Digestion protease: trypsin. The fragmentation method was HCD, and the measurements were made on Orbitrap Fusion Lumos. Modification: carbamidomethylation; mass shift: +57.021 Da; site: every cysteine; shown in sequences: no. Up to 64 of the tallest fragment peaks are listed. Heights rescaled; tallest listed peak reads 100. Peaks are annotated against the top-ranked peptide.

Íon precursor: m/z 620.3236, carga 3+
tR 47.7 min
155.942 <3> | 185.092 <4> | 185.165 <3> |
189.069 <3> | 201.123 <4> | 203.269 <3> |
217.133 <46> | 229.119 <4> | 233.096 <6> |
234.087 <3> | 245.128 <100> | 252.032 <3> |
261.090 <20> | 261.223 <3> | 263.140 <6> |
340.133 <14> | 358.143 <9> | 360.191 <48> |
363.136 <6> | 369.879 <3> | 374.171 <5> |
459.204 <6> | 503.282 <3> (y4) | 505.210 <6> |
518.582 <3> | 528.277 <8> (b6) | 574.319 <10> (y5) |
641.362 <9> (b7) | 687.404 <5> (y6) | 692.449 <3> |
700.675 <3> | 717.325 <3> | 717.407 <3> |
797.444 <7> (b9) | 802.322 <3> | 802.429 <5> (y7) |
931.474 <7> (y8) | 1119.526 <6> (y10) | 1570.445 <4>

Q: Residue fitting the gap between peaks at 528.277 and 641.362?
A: Taking the difference yields 113.085, in agreement with leucine or isoleucine (L/I), residue mass 113.084.

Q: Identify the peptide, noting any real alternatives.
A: {"KAAGAELVGMEDLADQIK": 0.99}

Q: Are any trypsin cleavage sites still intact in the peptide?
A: 1, located after K1.

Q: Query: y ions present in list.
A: y4, y5, y6, y7, y8 and y10.